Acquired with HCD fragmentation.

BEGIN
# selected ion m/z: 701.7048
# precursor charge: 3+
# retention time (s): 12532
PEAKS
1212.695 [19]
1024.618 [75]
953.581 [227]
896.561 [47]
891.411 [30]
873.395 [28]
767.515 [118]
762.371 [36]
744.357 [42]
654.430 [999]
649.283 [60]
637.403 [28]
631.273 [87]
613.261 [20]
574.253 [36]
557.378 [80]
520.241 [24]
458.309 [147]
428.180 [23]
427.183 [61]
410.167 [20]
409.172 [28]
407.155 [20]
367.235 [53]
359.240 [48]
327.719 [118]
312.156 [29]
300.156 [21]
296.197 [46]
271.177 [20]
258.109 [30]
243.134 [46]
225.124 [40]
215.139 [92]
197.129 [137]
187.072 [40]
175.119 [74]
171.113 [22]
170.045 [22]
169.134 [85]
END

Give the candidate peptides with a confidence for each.
1. ELSDFGLESTAGEIPVVAIR	99%

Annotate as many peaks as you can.
654.430 [y6] | 953.581 [y9] | 458.309 [y4] | 197.129 [internal-PV] | 767.515 [y7] | 327.719 [y6^2+] | 215.139 [a2] | 631.273 [b6-H2O] | 169.134 [internal-PV-CO] | 557.378 [y5] | 1024.618 [y10] | 175.119 [y1] | 427.183 [b4-H2O] | 649.283 [b6] | 367.235 [internal-PVVA] | 359.240 [y3] | 896.561 [y8] | 243.134 [b2] | 296.197 [internal-PVV] | 744.357 [b7-H2O] | 225.124 [b2-H2O] | 187.072 [internal-GE] | 762.371 [b7] | 574.253 [b5-H2O] | 891.411 [b8] | 258.109 [internal-AGE] | 312.156 [b3-H2O] | 637.403 [y6-NH3] | 873.395 [b8-H2O] | 171.113 [internal-GL] | 300.156 [internal-GLE] | 407.155 [internal-SDFG] | 271.177 [y2-NH3] | 1212.695 [y12]

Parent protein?
Protein disulfide-isomerase A3 (PDIA3, P30101), residues 310 to 329.

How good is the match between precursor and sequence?
Calculated m/z 701.7038 implies an error of +1.4 ppm.

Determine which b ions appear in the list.
b2, b6, b7 and b8.

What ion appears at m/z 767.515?
The peak at m/z 767.515 is assigned to y7, which represents the last 7 residues (IPVVAIR), charge 1+.